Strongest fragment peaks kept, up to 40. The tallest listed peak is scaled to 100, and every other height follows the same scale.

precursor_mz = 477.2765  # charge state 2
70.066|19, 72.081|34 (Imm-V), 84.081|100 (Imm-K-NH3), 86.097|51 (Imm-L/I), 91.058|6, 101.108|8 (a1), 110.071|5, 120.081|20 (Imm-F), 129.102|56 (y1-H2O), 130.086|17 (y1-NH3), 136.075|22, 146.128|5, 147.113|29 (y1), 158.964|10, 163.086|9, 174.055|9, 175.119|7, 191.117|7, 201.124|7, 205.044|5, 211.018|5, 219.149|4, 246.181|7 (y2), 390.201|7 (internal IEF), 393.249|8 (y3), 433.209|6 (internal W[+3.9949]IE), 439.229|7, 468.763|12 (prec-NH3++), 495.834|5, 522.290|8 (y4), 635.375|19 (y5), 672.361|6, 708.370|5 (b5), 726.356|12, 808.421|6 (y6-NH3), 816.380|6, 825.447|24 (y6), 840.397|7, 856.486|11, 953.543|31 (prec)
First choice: KW[+3.9949]IEFVK
Confidence: 0.90
Calculated mass: 952.5382 Da
Mass error: +0.3 ppm
Explained intensity: 72%
Backbone bonds with an ion: 6 of 6
Protein: Putative iron/lead transporter (NVIE_013460, A0A060HJ83)
Residues: 584-590
Species: Nitrososphaera viennensis
Measured neutral mass: 952.538 Da
Stretches of unproven order: none

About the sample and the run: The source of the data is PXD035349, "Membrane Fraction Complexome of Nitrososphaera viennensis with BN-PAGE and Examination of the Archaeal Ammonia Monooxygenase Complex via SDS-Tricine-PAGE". The sample was taken from Nitrososphaera viennensis EN76. Sample details: strain: EN76; material: membrane fraction; medium: freshwater medium with ammonium chloride and pyruvate; setting: continuous bioreactor culture; extract: n-dodecyl-beta-D-maltoside solubilised membrane proteins, gel bands. Protease for the digest: trypsin. Instrument | Q Exactive HF. Fragment m/z values are singly charged equivalents where a charge could be assigned, and as recorded otherwise.